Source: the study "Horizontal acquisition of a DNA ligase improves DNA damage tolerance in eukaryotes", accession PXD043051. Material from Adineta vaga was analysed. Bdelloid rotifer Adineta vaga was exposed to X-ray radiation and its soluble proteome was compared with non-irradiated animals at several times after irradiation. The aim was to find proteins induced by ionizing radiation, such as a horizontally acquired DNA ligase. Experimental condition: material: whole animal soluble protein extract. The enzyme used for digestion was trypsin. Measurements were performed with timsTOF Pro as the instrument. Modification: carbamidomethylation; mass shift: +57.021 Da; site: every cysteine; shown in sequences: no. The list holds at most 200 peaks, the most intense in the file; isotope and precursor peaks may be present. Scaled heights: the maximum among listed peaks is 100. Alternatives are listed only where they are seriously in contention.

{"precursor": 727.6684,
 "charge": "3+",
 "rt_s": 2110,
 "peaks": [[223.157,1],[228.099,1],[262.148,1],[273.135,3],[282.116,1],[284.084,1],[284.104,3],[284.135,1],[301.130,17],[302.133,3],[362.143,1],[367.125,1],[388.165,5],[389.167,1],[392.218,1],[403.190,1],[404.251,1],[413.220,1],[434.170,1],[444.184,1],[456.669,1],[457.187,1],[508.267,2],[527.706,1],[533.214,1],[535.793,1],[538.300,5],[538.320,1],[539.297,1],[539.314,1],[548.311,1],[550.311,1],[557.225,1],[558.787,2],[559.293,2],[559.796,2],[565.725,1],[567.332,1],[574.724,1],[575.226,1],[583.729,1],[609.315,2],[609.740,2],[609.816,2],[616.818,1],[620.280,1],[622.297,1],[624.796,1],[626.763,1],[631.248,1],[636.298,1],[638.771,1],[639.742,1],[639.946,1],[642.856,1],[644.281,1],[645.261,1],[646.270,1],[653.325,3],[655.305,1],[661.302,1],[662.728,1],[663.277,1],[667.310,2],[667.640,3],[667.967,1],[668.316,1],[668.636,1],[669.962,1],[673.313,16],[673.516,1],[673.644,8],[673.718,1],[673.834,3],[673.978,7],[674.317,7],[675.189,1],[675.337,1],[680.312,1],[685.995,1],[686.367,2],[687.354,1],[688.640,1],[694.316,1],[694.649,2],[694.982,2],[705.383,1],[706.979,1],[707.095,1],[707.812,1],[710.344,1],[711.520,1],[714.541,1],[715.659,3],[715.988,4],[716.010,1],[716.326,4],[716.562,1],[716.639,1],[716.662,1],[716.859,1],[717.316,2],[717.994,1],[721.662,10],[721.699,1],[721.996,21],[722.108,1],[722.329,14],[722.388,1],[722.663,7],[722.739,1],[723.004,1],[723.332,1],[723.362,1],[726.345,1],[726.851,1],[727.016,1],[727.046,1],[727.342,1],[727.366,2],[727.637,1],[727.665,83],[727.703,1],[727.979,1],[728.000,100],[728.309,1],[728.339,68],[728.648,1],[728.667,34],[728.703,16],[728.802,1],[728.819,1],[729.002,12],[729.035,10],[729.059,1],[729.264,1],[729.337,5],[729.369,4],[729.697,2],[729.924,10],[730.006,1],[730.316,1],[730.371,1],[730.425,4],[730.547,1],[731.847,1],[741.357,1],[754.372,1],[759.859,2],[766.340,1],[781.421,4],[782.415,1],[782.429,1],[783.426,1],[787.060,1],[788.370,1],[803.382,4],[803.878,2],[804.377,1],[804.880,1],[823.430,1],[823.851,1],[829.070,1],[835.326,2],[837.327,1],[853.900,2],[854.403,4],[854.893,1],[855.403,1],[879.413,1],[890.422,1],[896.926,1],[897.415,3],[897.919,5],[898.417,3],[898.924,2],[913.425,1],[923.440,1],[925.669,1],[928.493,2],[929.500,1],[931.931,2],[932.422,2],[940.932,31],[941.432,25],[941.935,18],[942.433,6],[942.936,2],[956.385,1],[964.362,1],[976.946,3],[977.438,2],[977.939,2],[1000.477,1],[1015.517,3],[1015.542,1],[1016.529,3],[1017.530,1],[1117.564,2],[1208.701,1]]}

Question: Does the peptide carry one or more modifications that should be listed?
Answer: No modification to report.

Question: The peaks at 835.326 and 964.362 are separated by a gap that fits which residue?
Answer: The interval measures 129.036 and matches glutamate (E), residue mass 129.043.

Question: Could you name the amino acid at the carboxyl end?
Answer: R, arginine.

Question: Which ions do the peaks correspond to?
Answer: y2+ at 262.148, a2+ at 273.135, b2+ at 301.130, b2+ M+1 at 302.133, b3+ at 388.165, b3+ M+1 at 389.167, b4-H2O+ at 457.187, y8++ at 508.267, b10++ at 533.214, y4+ at 538.300, y9++ at 558.787, y9++ M+1 at 559.293, y9++ M+2 at 559.796, b11-H2O++ at 574.724, b11-H2O++ M+1 at 575.226, b11++ at 583.729, y10++ at 609.315, y10++ M+1 at 609.816, y5-NH3+ at 636.298, b6-H2O+ at 645.261, y5+ at 653.325, b6+ at 663.277, y18+++ at 673.313, y18+++ M+1 at 673.644, y11++ at 673.834, y18+++ M+2 at 673.978, y18+++ M+3 at 674.317, prec-H2O+++ at 721.662, prec-NH3+++ at 721.996, prec-NH3+++ M+1 at 722.329, prec-NH3+++ M+2 at 722.663, prec+++ at 727.665, prec+++ M+1 at 728.000, prec+++ M+2 at 728.339, y13++ at 759.859, y6+ at 781.421, y6+ M+1 at 782.429, y6+ M+2 at 783.426, y14++ at 803.382, y14++ M+1 at 803.878, y14++ M+2 at 804.377, y14++ M+3 at 804.880, b8+ at 835.326, y15++ at 853.900, y16++ at 897.415, y16++ M+1 at 897.919, y16++ M+2 at 898.417, y16++ M+3 at 898.924, y7+ at 928.493, y7+ M+1 at 929.500, y17-H2O++ at 931.931, y17++ at 940.932, y17++ M+1 at 941.432, y17++ M+2 at 941.935, y17++ M+3 at 942.433, b9+ at 964.362, y8+ at 1015.517, y8+ M+1 at 1016.529, y8+ M+2 at 1017.530

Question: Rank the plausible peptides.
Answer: YHSSTSGDETTSFKDYISR
Certainty: 0.99